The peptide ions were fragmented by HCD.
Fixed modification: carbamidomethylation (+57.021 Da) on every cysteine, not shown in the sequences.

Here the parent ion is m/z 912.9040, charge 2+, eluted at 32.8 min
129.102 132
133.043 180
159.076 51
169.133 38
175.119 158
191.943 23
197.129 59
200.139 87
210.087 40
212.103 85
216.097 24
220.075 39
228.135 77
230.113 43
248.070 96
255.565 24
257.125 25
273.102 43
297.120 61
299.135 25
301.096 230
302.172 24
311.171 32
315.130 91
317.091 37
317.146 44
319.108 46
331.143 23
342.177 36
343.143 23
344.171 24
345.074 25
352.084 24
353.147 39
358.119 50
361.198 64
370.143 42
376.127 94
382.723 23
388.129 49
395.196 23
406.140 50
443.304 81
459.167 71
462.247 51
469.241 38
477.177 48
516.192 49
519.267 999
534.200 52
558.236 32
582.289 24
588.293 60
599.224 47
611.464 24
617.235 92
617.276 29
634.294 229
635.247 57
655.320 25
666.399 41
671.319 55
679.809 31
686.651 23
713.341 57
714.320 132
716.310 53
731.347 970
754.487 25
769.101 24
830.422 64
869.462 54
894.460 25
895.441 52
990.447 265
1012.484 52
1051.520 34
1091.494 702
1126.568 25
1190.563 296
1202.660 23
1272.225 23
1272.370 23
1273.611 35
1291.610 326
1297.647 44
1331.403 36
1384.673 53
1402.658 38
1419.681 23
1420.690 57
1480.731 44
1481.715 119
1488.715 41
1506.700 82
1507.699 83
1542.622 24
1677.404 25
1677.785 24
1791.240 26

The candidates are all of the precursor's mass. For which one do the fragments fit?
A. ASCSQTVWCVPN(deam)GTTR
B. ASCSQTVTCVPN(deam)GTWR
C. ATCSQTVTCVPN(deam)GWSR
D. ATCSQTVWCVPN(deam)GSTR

Option B, ASCSQTVTCVPN(deam)GTWR. Matched ions (b and y): 11 for A, 18 for B, 1 for C and 1 for D.

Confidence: secure
Peak assignments:
175.119 → y1
361.198 → y2
462.247 → y3
519.267 → y4
634.294 → y5
731.347 → y6
830.422 → y7
990.447 → y8
1091.494 → y9
1190.563 → y10
1291.610 → y11
1419.681 → y12
1506.700 → y13
159.076 → b2
319.108 → b3
406.140 → b4
534.200 → b5
635.247 → b6
344.171 → y2-NH3
713.341 → y6-H2O
714.320 → y6-NH3
1273.611 → y11-H2O
301.096 → b3-H2O
388.129 → b4-H2O
516.192 → b5-H2O
617.235 → b6-H2O
716.310 → b7-H2O
169.133 → int(VP-CO)
197.129 → int(VP)
212.103 → int(QT-H2O)
216.097 → int(SQ)
220.075 → int(SC-CO)
230.113 → int(QT)
248.070 → int(SC)
299.135 → int(SQT-H2O)
302.172 → int(TVT)
317.146 → int(SQT)
358.119 → int(CSQ-H2O)
376.127 → int(CSQ)
477.177 → int(CSQT)
133.043 → C(cam) immonium
1507.699 → y13 isotope